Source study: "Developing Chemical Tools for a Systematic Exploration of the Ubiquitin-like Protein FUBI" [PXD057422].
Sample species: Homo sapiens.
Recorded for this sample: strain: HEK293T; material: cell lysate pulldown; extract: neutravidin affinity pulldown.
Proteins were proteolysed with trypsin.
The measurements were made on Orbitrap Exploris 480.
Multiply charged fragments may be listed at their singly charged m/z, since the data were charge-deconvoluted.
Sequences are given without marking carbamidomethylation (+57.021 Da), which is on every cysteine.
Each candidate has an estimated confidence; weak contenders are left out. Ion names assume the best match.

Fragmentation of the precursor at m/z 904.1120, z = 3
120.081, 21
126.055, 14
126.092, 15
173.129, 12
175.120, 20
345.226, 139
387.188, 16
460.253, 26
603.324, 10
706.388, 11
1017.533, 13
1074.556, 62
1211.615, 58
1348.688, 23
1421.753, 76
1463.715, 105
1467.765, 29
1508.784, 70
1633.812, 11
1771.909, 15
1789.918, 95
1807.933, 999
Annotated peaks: y1 = 175.120, b11 = 1421.753
Leading candidate: YRSHLTEHQRLHTGERPYNCR
Match confidence: 30%
Runners-up: anything else, 70%